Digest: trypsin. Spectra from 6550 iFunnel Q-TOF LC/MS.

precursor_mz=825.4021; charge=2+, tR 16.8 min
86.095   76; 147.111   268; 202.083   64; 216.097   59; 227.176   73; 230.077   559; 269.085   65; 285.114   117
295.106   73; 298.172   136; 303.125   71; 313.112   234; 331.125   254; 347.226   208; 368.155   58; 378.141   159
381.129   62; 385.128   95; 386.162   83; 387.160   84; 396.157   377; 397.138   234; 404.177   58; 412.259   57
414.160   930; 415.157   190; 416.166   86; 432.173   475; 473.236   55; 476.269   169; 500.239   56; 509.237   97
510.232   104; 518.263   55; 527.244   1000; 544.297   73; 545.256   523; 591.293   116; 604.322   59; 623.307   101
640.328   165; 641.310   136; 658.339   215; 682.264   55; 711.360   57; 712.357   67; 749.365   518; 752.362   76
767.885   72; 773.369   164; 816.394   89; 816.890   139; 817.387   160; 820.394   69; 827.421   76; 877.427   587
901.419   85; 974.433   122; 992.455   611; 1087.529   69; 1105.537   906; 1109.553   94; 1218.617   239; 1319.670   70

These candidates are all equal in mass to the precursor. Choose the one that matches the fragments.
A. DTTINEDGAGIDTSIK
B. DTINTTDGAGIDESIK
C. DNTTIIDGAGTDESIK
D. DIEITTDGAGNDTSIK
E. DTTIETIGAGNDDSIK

C - DNTTIIDGAGTDESIK. Counting the matched b and y ions gives 5 for A, 7 for B, 19 for C, 3 for D and 3 for E.

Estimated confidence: 90%
Labelled peaks:
immonium L/I: 86.095
y1: 147.111
a2: 202.083
NT internal: 216.097
II internal: 227.176
b2: 230.077
a3: 303.125
b3-H2O: 313.112
b3: 331.125
y3: 347.226
a4: 404.177
b4-H2O: 414.160
b4: 432.173
y4: 476.269
b5-H2O: 527.244
b5: 545.256
y5: 591.293
b6-H2O: 640.328
b6-NH3: 641.310
b6: 658.339
y7: 749.365
y15^2: 767.885
b7: 773.369
prec-H2O^2: 816.394
prec-NH3^2: 816.890
prec-NH3^2 M+1: 817.387
y8: 820.394
y9: 877.427
b9: 901.419
y10-H2O: 974.433
y10: 992.455
y11-H2O: 1087.529
y11: 1105.537
y12: 1218.617
y13: 1319.670